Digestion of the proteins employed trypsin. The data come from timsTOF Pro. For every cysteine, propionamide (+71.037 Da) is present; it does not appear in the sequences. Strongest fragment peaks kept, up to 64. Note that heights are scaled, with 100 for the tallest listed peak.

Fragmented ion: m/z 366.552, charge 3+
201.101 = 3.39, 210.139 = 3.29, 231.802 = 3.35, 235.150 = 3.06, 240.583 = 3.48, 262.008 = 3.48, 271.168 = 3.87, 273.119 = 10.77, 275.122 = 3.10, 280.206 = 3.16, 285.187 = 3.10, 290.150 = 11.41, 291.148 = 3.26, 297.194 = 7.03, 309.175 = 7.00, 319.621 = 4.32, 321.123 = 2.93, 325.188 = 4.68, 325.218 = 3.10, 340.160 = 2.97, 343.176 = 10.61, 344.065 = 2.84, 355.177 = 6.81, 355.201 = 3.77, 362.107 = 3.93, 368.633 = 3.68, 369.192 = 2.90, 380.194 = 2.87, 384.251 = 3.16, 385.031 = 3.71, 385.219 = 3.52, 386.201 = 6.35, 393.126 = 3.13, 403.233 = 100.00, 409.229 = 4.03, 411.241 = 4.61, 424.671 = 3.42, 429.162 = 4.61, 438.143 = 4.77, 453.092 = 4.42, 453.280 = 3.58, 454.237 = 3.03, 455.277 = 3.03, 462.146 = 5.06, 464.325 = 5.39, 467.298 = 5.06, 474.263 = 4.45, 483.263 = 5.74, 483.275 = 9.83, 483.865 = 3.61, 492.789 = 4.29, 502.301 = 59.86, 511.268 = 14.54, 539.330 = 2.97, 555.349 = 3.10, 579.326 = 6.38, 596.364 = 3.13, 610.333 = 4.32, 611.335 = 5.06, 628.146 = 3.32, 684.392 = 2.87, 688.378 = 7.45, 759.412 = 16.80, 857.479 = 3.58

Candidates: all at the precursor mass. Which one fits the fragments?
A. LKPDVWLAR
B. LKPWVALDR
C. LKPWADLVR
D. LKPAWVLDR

Best fit: D

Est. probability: 99%
Fragment matches: 403.233: y3, 502.301: y4, 759.412: y6, 290.150: y2, 273.119: y2-NH3, 483.275: int. KPAW, 688.378: y5, 297.194: int. KPA, 355.177: int. PAW, 579.326: b5-NH3, 386.201: y3-NH3, 492.789: y8^2+, 385.219: y3-H2O, 596.364: b5